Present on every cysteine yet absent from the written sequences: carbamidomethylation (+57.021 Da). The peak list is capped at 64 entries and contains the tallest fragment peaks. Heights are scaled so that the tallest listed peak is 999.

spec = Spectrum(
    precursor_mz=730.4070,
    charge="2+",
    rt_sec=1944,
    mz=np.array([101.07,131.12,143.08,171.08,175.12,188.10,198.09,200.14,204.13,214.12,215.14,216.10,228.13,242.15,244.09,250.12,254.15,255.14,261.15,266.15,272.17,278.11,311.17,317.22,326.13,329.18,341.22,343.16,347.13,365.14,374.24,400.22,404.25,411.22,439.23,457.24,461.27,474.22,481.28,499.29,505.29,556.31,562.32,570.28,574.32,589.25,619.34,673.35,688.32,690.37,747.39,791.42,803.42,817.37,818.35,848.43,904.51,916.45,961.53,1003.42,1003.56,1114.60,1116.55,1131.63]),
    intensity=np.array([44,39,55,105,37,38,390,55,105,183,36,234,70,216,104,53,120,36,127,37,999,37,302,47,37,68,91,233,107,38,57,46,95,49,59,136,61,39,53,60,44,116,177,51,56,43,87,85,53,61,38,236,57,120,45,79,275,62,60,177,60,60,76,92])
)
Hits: {"GTIQVITQGTSLKN": 0.90}
Modifications: none
Formula: C62H110N18O22
Precursor error: -3.3 ppm
Intensity explained: 13%
Assigned peaks:
immonium Q 101.07
b3-H2O 254.15
y2 261.15
y3 374.24
b4 400.22
y4 461.27
b5 499.29
y5 562.32
y6 619.34
y7 747.39
y9 961.53

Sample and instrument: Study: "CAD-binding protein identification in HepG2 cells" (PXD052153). Organism of origin: Homo sapiens. Experimental condition: strain: HepG2; material: cell lysate; genotype: stable expression of FLAG-tagged CAD; treatment: pull-down with bait FLAG-CAD; extract: anti-FLAG M2 affinity purification, on-bead tryptic digest. enzyme=trypsin. Instrument used: Q Exactive. Fragmentation used: HCD.